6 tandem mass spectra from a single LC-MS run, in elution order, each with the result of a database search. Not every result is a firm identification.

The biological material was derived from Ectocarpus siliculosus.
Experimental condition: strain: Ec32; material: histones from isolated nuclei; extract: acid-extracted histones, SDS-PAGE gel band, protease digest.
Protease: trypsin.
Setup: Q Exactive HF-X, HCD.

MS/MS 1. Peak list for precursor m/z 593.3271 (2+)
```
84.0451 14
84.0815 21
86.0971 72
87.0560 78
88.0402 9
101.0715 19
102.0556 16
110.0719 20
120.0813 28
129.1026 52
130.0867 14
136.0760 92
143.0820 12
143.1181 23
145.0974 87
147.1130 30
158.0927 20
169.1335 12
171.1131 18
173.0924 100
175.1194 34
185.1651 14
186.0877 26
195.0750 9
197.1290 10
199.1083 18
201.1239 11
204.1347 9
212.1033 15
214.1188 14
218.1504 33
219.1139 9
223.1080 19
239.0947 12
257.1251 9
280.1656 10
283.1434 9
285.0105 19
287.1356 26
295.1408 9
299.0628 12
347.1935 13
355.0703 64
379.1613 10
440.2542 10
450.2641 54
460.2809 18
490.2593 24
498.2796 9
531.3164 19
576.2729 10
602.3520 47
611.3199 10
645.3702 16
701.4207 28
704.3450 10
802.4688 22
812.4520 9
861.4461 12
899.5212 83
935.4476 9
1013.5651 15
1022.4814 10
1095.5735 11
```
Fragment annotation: 147.1130 (y1), 218.1504 (y2), 347.1935 (y3), 460.2809 (y4), 531.3164 (y5), 602.3520 (y6), 701.4207 (y7), 802.4688 (y8), 899.5212 (y9), 450.2641 (y9++), 1013.5651 (y10), 173.0924 (b2), 287.1356 (b3), 129.1026 (y1-H2O), 130.0867 (y1-NH3), 201.1239 (y2-NH3), 498.2796 (y10-H2O++), 145.0974 (a2), 143.0820 (internal-AA), 143.1181 (internal-VA-CO), 158.0927 (internal-AN-CO), 171.1131 (internal-VA), 186.0877 (internal-AN), 199.1083 (internal-PT), 212.1033 (internal-NP), 440.2542 (internal-PTVAA), 84.0451 (Imm-E-H2O), 84.0815 (Imm-K-NH3), 86.0971 (Imm-L/I), 87.0560 (Imm-N), 102.0556 (Imm-E)
Candidate: TANPTVAALEAK (firm, 99%)
PTMs: none
Matched intensity: 64%
Stretches of unproven order: T1-A2

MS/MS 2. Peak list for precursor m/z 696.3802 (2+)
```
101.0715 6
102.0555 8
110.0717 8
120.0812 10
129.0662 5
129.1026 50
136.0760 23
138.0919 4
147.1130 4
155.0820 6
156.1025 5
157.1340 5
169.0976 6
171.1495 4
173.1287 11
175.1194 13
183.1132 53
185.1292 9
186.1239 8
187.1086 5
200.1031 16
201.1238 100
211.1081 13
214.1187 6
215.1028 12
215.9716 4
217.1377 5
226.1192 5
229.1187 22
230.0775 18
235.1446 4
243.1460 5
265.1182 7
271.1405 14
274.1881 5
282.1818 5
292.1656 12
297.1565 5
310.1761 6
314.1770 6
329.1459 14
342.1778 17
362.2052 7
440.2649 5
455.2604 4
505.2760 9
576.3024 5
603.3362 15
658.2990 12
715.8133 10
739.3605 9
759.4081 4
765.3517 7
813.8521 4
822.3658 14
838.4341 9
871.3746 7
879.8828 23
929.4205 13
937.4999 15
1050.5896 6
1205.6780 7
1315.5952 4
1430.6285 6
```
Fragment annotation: 147.1130 (y1), 362.2052 (y3), 576.3024 (y5), 739.3605 (y6), 838.4341 (y7), 937.4999 (y8), 1050.5896 (y9), 129.0662 (b2), 200.1031 (b3), 271.1405 (b4), 342.1778 (b5), 455.2604 (b6), 129.1026 (y1-H2O), 243.1460 (y2-H2O), 101.0715 (a2), 136.0760 (Imm-Y)
Candidate: GAAAAIVVYDVTNK (firm, 99%)
PTMs: none
Matched intensity: 26%
Stretches of unproven order: G1-A2, D10-V11, T12-N13

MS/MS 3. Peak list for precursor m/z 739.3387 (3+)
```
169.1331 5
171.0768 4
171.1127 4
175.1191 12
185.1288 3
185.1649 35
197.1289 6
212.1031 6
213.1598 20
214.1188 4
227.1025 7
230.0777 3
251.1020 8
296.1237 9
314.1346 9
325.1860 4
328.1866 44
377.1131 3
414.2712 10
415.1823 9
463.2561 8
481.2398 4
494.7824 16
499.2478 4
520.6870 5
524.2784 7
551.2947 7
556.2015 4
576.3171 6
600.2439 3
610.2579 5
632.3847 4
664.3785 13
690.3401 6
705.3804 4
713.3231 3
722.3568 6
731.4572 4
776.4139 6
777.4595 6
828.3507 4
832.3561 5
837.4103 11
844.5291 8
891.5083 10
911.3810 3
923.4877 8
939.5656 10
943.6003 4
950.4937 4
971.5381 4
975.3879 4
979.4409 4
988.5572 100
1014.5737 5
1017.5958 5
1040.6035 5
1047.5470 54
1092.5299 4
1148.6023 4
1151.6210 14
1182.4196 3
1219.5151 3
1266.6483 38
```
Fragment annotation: 175.1191 (y1), 600.2439 (y4), 713.3231 (y5), 828.3507 (y6), 975.3879 (y7), 1219.5151 (y9), 610.2579 (y9++), 499.2478 (b5), 481.2398 (b5-H2O)
Candidate: EGVNVVAVNDPFM[Oxidation]DIDYM[Oxidation]R (good, 90%)
PTMs: oxidation on M13 and oxidation on M18
Matched intensity: 7%
Stretches of unproven order: E1-V5, V6-D10, P11-F12, D16-M18
Likely co-fragmented peptide: LVDYPNILNYVR (2+), giving 213.1598 (b2), 328.1866 (b3), 551.2947 (y4), 664.3785 (y5), 777.4595 (y6), 988.5572 (y8), 1151.6210 (y9), 1266.6483 (y10)

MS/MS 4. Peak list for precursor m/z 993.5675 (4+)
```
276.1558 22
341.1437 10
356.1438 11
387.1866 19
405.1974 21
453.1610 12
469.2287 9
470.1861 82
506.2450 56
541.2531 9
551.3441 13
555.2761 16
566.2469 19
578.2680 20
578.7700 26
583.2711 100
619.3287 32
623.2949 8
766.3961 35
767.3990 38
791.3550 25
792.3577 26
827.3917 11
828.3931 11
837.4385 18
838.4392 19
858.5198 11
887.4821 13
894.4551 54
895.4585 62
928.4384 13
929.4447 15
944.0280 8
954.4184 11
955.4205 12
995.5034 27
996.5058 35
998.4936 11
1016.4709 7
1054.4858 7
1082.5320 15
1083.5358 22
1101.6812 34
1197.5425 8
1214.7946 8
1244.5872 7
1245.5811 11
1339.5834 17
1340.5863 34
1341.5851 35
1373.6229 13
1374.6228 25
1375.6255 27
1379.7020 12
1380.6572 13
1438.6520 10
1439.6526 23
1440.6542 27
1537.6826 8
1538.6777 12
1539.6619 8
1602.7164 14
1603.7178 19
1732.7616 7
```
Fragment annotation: 1101.6812 (y10), 551.3441 (y10++), 887.4821 (b15++), 944.0280 (b16++)
Candidate: HIQLAVRNDEELNKLLGEVTIASGGVLPNIHAVLLPK (tentative, 60%)

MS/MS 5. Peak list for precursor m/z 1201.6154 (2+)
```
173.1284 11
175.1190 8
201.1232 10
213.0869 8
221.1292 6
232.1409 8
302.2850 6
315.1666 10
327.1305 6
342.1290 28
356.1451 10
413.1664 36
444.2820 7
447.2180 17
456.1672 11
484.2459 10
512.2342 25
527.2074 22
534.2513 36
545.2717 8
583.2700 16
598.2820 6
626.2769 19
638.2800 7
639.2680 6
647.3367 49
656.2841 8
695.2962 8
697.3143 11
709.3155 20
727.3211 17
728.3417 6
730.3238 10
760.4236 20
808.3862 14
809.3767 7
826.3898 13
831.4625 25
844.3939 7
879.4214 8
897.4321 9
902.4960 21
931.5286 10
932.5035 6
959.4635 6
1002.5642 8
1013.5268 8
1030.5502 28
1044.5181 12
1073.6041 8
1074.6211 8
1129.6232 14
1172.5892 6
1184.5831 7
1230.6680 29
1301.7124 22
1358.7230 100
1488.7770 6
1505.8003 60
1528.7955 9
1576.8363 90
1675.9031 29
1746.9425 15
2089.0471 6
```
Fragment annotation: 447.2180 (y4), 534.2513 (y5), 647.3367 (y6), 760.4236 (y7), 831.4625 (y8), 902.4960 (y9), 1030.5502 (y10), 1129.6232 (y11), 1230.6680 (y12), 1301.7124 (y13), 1358.7230 (y14), 1505.8003 (y15), 1576.8363 (y16), 1675.9031 (y17), 1746.9425 (y18), 201.1232 (b2), 315.1666 (b3), 656.2841 (b6), 727.3211 (b7), 826.3898 (b8), 897.4321 (b9), 1013.5268 (y10-NH3), 1488.7770 (y15-NH3), 638.2800 (b6-H2O), 639.2680 (b6-NH3), 709.3155 (b7-H2O), 808.3862 (b8-H2O), 809.3767 (b8-NH3), 879.4214 (b9-H2O), 173.1284 (a2), 213.0869 (internal-PD), 327.1305 (internal-NPD), 342.1290 (internal-PDE), 413.1664 (internal-PDEA), 512.2342 (internal-PDEAV), 583.2700 (internal-PDEAVA)
Candidate: SINPDEAVAFGATVQAAILSGQDK (firm, 99%)
PTMs: none
Matched intensity: 77%
Stretches of unproven order: S1-I2, P4-E6, G21-K24

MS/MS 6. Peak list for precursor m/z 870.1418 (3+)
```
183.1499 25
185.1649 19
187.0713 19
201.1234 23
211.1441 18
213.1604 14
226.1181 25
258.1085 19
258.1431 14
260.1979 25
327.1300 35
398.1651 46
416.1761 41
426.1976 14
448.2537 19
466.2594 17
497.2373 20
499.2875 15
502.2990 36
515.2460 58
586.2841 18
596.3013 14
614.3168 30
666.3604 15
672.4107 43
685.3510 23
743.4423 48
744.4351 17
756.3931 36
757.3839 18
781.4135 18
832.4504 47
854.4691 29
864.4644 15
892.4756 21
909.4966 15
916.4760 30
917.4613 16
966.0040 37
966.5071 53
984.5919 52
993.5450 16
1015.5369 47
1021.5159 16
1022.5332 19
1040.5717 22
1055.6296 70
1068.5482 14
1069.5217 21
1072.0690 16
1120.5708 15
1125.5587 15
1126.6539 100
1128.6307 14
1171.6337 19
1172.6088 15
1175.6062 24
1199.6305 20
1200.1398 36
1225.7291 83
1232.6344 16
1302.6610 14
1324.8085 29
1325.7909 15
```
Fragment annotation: 260.1979 (y2), 1171.6337 (y10), 1302.6610 (y11), 916.4760 (y16++), 966.0040 (y17++), 1015.5369 (y18++), 1072.0690 (y19++), 1199.6305 (y22++), 211.1441 (b2), 466.2594 (b5), 993.5450 (b10), 1125.5587 (b21++), 448.2537 (b5-H2O), 183.1499 (a2), 864.4644 (precursor-NH3+++), 966.5071 (y17++ isotope), 1200.1398 (y22++ isotope)
Candidate: LPGPTIVVSELAEMMEVRPAEVLK (good, 90%)
PTMs: none
Matched intensity: 24%
Stretches of unproven order: L1-P2, G3-T5, S9-E10, L11-E13, M15-E21, L23-K24
Likely co-fragmented peptide: DAASAVVAALQAGINQIK (2+), giving 187.0713 (b2), 258.1085 (b3), 416.1761 (b5), 515.2460 (b6), 685.3510 (b8), 1126.6539 (y11)